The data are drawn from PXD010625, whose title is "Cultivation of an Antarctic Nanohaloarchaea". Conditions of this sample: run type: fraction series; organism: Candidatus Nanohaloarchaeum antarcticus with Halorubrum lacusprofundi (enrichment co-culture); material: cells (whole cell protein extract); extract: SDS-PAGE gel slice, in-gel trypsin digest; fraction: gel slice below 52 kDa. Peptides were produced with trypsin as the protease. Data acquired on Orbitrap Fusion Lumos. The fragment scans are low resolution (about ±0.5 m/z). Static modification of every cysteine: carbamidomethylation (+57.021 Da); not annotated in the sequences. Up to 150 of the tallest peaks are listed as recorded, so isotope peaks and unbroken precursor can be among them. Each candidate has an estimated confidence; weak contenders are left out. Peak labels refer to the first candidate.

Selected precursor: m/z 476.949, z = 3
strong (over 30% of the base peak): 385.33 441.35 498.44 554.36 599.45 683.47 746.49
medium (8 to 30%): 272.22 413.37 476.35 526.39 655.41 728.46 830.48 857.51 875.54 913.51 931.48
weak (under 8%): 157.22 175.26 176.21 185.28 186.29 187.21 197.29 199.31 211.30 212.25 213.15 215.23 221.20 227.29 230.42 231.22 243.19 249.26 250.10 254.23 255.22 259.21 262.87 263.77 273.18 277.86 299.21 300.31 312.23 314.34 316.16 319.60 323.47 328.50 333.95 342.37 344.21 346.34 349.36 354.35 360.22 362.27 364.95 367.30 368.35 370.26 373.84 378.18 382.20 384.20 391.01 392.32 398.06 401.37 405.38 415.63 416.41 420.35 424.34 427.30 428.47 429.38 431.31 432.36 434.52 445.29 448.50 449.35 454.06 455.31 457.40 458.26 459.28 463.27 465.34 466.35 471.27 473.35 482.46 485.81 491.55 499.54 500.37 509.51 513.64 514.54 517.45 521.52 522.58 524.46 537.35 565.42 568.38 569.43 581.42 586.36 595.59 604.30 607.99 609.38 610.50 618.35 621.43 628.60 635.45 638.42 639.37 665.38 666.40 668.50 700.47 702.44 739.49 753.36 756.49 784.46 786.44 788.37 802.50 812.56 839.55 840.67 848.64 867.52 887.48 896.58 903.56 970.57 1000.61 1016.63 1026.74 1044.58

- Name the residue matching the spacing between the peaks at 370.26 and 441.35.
  A residue mass of 71.04, that of alanine (A), matches the observed gap of 71.09.

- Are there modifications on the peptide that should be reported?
  No modifications to list.

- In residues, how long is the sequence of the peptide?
  12 residues in total.

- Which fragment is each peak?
  175.26: y1
272.22: y2
385.33: y3
498.44: y4
599.45: y5
746.49: y6
875.54: y7
370.26: b3
441.35: b4
221.20: b4^2
554.36: b5
277.86: b5^2
683.47: b6
830.48: b7
931.48: b8
466.35: b8^2
1044.58: b9
255.22: y2-NH3
581.42: y5-H2O
728.46: y6-H2O
364.95: y6-H2O^2
857.51: y7-H2O
666.40: b6-NH3
913.51: b8-H2O
457.40: b8-H2O^2
413.37: a4
526.39: a5
655.41: a6
499.54: y4 iso1

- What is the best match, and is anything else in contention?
  RVNALEFTLLPR (confidence 99%)

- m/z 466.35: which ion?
  The ion b8^2 accounts for m/z 466.35: the first 8 residues (RVNALEFT), charge 2+.